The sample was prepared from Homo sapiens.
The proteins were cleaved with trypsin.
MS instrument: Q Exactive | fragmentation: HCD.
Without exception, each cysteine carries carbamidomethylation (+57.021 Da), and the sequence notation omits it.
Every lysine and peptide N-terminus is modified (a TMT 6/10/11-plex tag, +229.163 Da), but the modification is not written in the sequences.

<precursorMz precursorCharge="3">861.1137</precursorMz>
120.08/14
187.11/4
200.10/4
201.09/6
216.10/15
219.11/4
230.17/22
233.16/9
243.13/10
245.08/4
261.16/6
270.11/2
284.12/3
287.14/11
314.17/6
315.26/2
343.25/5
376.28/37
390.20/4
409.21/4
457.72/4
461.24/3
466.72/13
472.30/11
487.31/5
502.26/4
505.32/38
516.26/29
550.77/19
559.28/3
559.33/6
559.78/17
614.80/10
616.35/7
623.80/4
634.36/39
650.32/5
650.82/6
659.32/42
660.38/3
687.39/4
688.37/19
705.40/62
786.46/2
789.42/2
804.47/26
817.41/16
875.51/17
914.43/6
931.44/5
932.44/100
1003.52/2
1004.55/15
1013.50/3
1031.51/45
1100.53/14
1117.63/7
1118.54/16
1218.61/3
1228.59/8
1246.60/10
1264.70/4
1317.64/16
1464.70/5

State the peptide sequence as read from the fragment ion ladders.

The precursor is at m/z 861.1137, its charge is 3+, and its neutral mass is 2580.319 Da.

The y series is read from the C-terminus and starts from water plus a proton (19.018):
y1 376.28: +357.26 = K(+229.16)
y2 505.32: +129.04 = E
y3 634.36: +129.04 = E
y4 705.40: +71.04 = A
y5 804.47: +99.07 = V
y6 875.51: +71.04 = A
y7 1004.55: +129.04 = E
y8 1117.63: +113.08 = L/I
y9 1264.70: +147.07 = F
Last y ion to whole peptide (MH+): 1316.63 = an unresolved gap

b ions in order from the N-terminus, measured from a proton (1.007):
b1 343.25: +342.24 = L/I with the terminal +229.16
b2 472.30: +129.05 = E
b3 559.33: +87.03 = S
b4 688.37: +129.04 = E
b5 817.41: +129.04 = E
b6 932.44: +115.03 = D
b7 1031.51: +99.07 = V
b8 1118.54: +87.03 = S
b9 1246.60: +128.06 = Q
b10 1317.64: +71.04 = A
b11 1464.70: +147.06 = F

matched_peptide = LESEEDVSQAFLEAVAEEK; calculated_mass = 2580.321 Da. The masses do not tell L from I, so that choice is not read from the ladders.

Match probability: 99%
Fragment ions:
376.28  y_1 +K
505.32  y_2 +E
634.36  y_3 +E
705.40  y_4 +A
804.47  y_5 +V
875.51  y_6 +A
1004.55  y_7 +E
1117.63  y_8 +L
1264.70  y_9 +F
343.25  b_1 +L
472.30  b_2 +E
559.33  b_3 +S
688.37  b_4 +E
817.41  b_5 +E
932.44  b_6 +D
1031.51  b_7 +V
1118.54  b_8 +S
1246.60  b_9 +Q
1317.64  b_10 +A
1464.70  b_11 +F
487.31  y_2-H2O
616.35  y_3-H2O
687.39  y_4-H2O
786.46  y_5-H2O
914.43  b_6-H2O
1013.50  b_7-H2O
1100.53  b_8-H2O
1228.59  b_9-H2O
315.26  a_1
660.38  a_4
789.42  a_5
1003.52  a_7
1218.61  a_9
187.11  internal VS
200.10  internal QA
201.09  internal EA
216.10  internal SQ
219.11  internal AF
233.16  internal FL-CO
243.13  internal LE
245.08  internal ED
261.16  internal FL
287.14  internal SQA
314.17  internal LEA
390.20  internal FLE
461.24  internal AFLE
120.08  imm(F)
230.17  whole tag